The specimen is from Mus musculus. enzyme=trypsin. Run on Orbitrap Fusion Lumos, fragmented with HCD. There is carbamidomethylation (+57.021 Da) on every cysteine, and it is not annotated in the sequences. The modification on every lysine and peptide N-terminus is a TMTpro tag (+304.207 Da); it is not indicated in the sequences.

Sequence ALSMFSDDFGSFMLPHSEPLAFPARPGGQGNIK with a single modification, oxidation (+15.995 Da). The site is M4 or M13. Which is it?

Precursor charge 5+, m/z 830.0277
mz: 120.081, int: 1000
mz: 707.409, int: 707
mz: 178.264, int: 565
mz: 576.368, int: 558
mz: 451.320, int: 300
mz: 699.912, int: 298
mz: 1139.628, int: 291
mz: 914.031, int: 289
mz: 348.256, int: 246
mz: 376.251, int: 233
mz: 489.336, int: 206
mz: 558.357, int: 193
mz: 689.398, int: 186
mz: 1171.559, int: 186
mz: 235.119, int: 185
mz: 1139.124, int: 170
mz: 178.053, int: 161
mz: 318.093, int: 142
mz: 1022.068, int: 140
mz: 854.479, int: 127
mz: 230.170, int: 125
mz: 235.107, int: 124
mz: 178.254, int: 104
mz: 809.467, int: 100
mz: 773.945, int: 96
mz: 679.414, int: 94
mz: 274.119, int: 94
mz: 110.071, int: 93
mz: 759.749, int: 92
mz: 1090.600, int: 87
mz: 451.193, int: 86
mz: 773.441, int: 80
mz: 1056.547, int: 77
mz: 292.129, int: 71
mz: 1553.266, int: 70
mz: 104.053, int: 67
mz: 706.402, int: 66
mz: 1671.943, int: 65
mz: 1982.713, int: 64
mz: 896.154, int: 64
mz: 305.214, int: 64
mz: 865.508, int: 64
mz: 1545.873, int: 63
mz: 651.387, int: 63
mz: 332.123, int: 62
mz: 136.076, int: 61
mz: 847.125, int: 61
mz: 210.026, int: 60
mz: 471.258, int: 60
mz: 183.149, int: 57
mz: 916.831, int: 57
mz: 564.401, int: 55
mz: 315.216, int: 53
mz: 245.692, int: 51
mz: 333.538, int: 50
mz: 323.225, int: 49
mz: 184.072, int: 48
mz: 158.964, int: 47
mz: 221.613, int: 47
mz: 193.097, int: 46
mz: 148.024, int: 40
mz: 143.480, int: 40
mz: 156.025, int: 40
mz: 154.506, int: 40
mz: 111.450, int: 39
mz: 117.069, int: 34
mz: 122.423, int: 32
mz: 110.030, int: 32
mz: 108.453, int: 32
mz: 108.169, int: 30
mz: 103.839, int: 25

When tested against b4 at 707.409, b5 at 854.479 and b8 at 1171.559, the placement at M13 holds and the placement at M4 does not. ALSMFSDDFGSFM(ox)LPHSEPLAFPARPGGQGNIK, with M13 as the site.

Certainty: 0.99
Explained peaks:
imm(F)	120.081
b4	707.409
b3	576.368
y1	451.320
y11^2	699.912
y19^2+i	1139.628
y15^2	914.031
a1	348.256
b1	376.251
b2	489.336
b3-18	558.357
b4-18	689.398
b8	1171.559
internal-PH	235.119
y19^2	1139.124
internal-SDD	318.093
y17^2	1022.068
b5	854.479
internal-FS	235.107
y12^2+i	773.945
a4	679.414
internal-FGS-18	274.119
imm(H)	110.071
y19^3	759.749
y18^2	1090.600
internal-PHSE	451.193
y12^2	773.441
b7	1056.547
internal-FGS	292.129
imm(M)	104.053
whole tag	305.214
y14^2	865.508
y12	1545.873
y10^2	651.387
y2	564.401